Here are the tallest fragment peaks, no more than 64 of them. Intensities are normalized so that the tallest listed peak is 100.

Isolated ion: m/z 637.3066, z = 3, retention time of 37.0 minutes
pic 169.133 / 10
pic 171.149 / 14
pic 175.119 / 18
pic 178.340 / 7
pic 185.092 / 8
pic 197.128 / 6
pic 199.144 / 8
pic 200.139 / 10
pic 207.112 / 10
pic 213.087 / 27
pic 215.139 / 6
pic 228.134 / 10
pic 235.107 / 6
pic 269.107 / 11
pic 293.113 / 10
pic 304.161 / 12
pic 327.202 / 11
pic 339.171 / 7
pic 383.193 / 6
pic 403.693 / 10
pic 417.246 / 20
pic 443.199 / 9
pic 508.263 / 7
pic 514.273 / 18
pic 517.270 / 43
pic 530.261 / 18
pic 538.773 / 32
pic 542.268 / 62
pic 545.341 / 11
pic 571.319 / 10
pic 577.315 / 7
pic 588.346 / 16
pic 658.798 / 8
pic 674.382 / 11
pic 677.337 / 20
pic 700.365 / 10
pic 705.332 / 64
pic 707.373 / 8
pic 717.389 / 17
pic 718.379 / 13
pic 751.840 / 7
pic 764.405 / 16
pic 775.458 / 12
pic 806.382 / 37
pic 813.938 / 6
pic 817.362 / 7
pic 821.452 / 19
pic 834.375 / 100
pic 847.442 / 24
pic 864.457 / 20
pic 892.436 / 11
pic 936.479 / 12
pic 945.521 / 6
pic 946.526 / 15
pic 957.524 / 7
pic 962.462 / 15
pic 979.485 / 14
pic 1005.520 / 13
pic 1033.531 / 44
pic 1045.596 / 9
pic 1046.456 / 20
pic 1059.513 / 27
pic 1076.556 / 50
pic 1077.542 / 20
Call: NRDGVYEPDFEK(+43.01)LER (fairly high)
Modifications: carbamylation on K12 | Elemental formula: C82H124N24O29 | Mass error: +0.7 ppm | Bond coverage: 11 of 14 | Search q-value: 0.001 | Neutral mass: 1908.898 Da | Order taken from the database: N1-G4
Peak labels:
pic 169.133 / 10 unknown
pic 171.149 / 14 unknown
pic 175.119 / 18 y1
pic 178.340 / 7 unknown
pic 185.092 / 8 internal-PD-CO
pic 197.128 / 6 unknown
pic 199.144 / 8 unknown
pic 200.139 / 10 unknown
pic 207.112 / 10 unknown
pic 213.087 / 27 internal-PD
pic 215.139 / 6 unknown
pic 228.134 / 10 unknown
pic 235.107 / 6 unknown
pic 269.107 / 11 unknown
pic 293.113 / 10 internal-YE
pic 304.161 / 12 y2
pic 327.202 / 11 unknown
pic 339.171 / 7 unknown
pic 383.193 / 6 unknown
pic 403.693 / 10 unknown
pic 417.246 / 20 y3
pic 443.199 / 9 b4
pic 508.263 / 7 unknown
pic 514.273 / 18 a5
pic 517.270 / 43 unknown
pic 530.261 / 18 y8-NH3(2+)
pic 538.773 / 32 y8(2+)
pic 542.268 / 62 b5
pic 545.341 / 11 unknown
pic 571.319 / 10 y4-NH3
pic 577.315 / 7 unknown
pic 588.346 / 16 y4
pic 658.798 / 8 unknown
pic 674.382 / 11 unknown
pic 677.337 / 20 a6
pic 700.365 / 10 y5-NH3
pic 705.332 / 64 b6
pic 707.373 / 8 unknown
pic 717.389 / 17 y5
pic 718.379 / 13 unknown
pic 751.840 / 7 unknown
pic 764.405 / 16 unknown
pic 775.458 / 12 unknown
pic 806.382 / 37 a7
pic 813.938 / 6 unknown
pic 817.362 / 7 unknown
pic 821.452 / 19 unknown
pic 834.375 / 100 b7
pic 847.442 / 24 unknown
pic 864.457 / 20 y6
pic 892.436 / 11 unknown
pic 936.479 / 12 unknown
pic 945.521 / 6 unknown
pic 946.526 / 15 unknown
pic 957.524 / 7 unknown
pic 962.462 / 15 y7-NH3
pic 979.485 / 14 y7
pic 1005.520 / 13 unknown
pic 1033.531 / 44 unknown
pic 1045.596 / 9 unknown
pic 1046.456 / 20 b9
pic 1059.513 / 27 y8-NH3
pic 1076.556 / 50 unknown
pic 1077.542 / 20 unknown

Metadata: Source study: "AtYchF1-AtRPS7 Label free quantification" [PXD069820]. The specimen is from Arabidopsis thaliana. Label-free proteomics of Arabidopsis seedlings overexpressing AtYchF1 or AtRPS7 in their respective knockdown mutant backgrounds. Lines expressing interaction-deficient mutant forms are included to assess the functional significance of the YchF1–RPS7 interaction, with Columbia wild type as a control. The proteins had been digested by trypsin. Fragment spectra were generated by HCD and measured on Orbitrap Fusion Lumos.